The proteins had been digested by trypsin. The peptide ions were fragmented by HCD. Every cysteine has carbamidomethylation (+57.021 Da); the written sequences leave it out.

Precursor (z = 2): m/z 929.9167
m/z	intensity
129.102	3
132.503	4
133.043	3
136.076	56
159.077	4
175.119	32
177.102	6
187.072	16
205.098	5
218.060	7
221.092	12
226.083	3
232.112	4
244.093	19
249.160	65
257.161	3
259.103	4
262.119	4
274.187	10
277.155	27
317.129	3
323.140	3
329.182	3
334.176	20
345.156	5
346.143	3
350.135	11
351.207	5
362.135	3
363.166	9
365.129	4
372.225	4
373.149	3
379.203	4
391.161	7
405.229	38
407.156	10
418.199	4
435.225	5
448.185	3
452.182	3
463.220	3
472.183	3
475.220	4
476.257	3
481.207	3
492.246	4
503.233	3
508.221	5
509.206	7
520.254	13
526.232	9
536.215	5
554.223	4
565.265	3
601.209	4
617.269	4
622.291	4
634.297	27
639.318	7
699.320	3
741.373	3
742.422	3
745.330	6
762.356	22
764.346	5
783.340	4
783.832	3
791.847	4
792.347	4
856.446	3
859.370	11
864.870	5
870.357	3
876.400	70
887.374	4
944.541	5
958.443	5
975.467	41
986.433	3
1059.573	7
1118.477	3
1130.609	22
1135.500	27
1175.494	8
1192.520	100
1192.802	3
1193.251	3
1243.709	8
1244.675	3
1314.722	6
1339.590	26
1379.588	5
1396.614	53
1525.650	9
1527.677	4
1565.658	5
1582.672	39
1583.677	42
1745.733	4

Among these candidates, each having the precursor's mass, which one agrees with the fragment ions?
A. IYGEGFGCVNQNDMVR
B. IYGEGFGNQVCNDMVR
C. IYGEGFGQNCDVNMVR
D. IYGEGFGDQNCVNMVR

Which one? A, IYGEGFGCVNQNDMVR.

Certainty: confident, 99%
Marked peaks: {"1192.520": "y10", "876.400": "y7", "249.160": "a2", "136.076": "Y immonium", "1396.614": "y12", "1583.677": "y14 isotope", "975.467": "y8", "1582.672": "y14", "405.229": "y3", "175.119": "y1", "1135.500": "y9", "634.297": "y5", "277.155": "b2", "762.356": "y6", "334.176": "b3", "244.093": "GEG internal", "187.072": "GE internal", "520.254": "y4", "221.092": "YG internal", "350.135": "YGE internal", "859.370": "y7-NH3", "274.187": "y2", "407.156": "YGEG internal", "1525.650": "y13", "1175.494": "y10-NH3", "218.060": "GC internal", "391.161": "GEGF internal", "745.330": "y6-NH3", "177.102": "GF-CO internal", "435.225": "a4", "1379.588": "y12-NH3", "205.098": "GF internal", "1565.658": "y14-NH3", "958.443": "y8-NH3", "617.269": "y5-NH3", "1745.733": "y15", "792.347": "y14++ isotope", "159.077": "GE-CO internal", "262.119": "GFG internal", "365.129": "FGC internal", "791.847": "y14++", "1118.477": "y9-NH3", "133.043": "C(cam) immonium", "317.129": "GCV internal", "257.161": "y2-NH3", "463.220": "b4", "226.083": "GEG-H2O internal", "503.233": "y4-NH3", "346.143": "DMV internal"}